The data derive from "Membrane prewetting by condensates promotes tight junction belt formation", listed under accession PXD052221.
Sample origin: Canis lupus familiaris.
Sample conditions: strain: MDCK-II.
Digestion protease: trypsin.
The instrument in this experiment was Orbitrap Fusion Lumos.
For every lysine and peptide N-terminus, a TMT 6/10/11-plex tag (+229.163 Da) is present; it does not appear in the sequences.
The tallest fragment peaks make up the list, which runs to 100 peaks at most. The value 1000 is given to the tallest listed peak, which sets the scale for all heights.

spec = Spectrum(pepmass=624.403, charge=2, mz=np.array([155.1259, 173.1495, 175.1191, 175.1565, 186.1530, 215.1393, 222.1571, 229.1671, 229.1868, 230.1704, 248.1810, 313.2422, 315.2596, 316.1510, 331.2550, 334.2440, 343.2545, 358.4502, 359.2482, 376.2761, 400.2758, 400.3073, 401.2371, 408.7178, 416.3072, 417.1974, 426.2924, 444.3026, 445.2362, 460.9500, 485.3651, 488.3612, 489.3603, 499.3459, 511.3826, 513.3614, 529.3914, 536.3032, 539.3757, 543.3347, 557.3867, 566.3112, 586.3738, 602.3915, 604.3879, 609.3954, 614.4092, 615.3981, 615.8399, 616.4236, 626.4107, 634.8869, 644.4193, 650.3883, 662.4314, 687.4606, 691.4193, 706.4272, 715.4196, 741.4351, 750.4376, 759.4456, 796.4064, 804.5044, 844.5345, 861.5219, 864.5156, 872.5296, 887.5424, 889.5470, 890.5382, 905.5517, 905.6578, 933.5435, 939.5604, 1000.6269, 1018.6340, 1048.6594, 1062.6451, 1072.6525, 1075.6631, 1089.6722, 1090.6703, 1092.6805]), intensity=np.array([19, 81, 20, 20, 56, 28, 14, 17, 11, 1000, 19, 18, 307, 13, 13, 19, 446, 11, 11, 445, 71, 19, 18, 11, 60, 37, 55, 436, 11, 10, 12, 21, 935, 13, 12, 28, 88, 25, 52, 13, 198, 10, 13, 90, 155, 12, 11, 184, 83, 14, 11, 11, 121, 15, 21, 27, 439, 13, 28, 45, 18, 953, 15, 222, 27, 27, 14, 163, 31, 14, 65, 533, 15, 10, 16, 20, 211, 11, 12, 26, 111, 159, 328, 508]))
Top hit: LTISDIK, probability 90% / LTLSDLK, probability 10%
Chemical formula: C51[13C]8H104N10[15N]2O16
Fragment ions for the leading candidate:
int. TI: 215.14
intact tag: 230.17
a1: 315.26
int. ISD: 316.15
b1: 343.25
y1-NH3: 359.25
y1: 376.28
a2: 416.31
int. TISD: 417.20
b2-H2O: 426.29
b2: 444.30
y2: 489.36
a3: 529.39
b3-H2O: 539.38
b3: 557.39
y3-H2O: 586.37
y3: 604.39
precursor-H2O++: 615.40
a4: 616.42
b4-H2O: 626.41
b4: 644.42
y4: 691.42
b5-H2O: 741.44
b5: 759.45
y5: 804.50
a6: 844.53
b6: 872.53
y6-H2O: 887.54
y6: 905.55